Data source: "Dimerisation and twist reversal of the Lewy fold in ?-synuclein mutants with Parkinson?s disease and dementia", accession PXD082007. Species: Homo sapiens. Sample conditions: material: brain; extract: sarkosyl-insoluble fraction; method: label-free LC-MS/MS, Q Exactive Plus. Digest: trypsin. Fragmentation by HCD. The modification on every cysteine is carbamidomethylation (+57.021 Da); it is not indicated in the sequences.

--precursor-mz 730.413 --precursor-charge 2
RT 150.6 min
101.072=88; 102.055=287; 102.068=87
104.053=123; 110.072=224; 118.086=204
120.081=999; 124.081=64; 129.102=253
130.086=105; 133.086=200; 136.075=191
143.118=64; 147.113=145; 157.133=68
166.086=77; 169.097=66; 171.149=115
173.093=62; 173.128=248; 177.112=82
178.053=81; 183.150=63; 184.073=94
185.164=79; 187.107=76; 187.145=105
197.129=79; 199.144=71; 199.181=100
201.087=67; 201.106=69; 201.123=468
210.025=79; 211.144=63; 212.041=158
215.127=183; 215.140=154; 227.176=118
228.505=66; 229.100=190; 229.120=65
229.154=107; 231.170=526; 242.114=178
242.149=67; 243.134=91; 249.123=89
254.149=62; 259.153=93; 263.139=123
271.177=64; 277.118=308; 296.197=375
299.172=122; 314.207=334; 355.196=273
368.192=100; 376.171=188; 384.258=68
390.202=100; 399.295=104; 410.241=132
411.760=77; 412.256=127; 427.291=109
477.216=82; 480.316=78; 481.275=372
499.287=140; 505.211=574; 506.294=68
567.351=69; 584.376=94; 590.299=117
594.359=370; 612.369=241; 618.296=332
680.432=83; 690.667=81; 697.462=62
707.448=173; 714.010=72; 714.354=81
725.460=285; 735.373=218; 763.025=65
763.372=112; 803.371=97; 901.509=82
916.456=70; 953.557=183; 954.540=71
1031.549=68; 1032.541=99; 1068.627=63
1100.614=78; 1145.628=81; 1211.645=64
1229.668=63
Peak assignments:
immonium F	120.081
internal PMFE	505.211
y2	231.170
b2	201.123
b3-18	296.197
b7-18	594.359
b3	314.207
internal PMFEL	618.296
immonium E	102.055
b8	725.460
a2	173.128
b7	612.369
y6	735.373
y1	118.086
internal PMF	376.171
b10	953.557
b8-18	707.448
immonium M	104.053
internal LGGA	299.172
b4	427.291
a4	399.295
internal FEL	390.202
a7	584.376
b11	1100.614
internal GAL	242.149
b12-18	1211.645
b12	1229.668
a8	697.462
ID: LSLLGGALPMFELV - 0.99
Bond coverage: 9 of 13
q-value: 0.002
Protein match: Cysteine protease ATG4B (ATG4B, Q9Y4P1)
Protein's organism: Homo sapiens